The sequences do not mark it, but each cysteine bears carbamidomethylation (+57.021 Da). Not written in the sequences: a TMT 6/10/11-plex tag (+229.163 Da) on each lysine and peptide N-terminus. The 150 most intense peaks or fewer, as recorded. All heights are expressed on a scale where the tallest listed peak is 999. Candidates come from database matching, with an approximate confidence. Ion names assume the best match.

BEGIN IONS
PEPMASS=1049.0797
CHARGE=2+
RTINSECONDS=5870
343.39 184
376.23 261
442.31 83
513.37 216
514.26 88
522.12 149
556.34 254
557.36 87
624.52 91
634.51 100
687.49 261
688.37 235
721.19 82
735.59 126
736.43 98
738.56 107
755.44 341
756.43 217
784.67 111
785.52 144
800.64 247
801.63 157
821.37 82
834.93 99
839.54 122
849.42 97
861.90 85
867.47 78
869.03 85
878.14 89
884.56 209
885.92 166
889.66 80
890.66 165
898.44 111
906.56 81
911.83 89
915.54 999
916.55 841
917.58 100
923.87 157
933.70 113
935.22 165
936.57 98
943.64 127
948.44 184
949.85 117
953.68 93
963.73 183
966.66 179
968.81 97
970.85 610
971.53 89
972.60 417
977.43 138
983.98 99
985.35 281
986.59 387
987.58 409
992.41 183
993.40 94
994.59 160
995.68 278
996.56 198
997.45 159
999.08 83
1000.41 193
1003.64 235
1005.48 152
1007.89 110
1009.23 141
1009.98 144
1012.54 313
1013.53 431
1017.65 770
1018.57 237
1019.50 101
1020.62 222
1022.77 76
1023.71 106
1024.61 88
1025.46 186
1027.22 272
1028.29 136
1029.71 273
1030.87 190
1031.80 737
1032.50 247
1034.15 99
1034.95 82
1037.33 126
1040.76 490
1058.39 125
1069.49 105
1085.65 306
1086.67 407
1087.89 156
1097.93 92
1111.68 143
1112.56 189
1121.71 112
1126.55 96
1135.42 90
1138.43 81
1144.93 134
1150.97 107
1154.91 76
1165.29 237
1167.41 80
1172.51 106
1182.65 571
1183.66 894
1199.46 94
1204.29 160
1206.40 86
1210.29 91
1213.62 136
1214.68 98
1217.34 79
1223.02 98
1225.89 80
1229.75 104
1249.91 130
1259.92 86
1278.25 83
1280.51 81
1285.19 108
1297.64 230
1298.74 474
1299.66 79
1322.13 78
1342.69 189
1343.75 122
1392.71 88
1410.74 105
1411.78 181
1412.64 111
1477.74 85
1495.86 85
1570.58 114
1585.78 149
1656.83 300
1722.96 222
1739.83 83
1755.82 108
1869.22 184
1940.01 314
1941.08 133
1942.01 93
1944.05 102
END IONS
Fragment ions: 376.23 (y1+ +K), 513.37 (y2+ +H), 755.44 (y4+ +NQ), 884.56 (y5+ +E), 1012.54 (y6+ +Q), 1111.68 (y7+ +V), 1182.65 (y8+ +A), 1297.64 (y9+ +D), 1410.74 (y10+ +L), 878.14 (y13++ +VNM), 343.39 (b1+ +L), 442.31 (b2+ +V), 556.34 (b3+ +N), 687.49 (b4+ +M), 800.64 (b5+ +L), 915.54 (b6+ +D), 986.59 (b7+ +A), 1085.65 (b8+ +V), 1213.62 (b9+ +Q), 1342.69 (b10+ +E), 867.47 (y5-NH3+), 898.44 (b6-NH3+), 514.26 (y2+ 13C), 557.36 (b3+ 13C), 756.43 (y4+ 13C), 801.63 (b5+ 13C), 1214.68 (b9+ 13C), 1343.75 (b10+ 13C)
Suggested sequence: LVNMLDAVQENQHK
Chance of being right: 99%
Calculated mass: 2096.1454 Da | Precursor error: -0.3 ppm | Share of listed intensity explained: 23% | Taxon: Homo sapiens

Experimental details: Origin (species): Homo sapiens. Sample conditions: fraction: 18. Enzyme: trypsin. These are CID spectra acquired on Orbitrap Fusion Lumos. Fragments were measured at unit resolution, so match them within 0.5 m/z.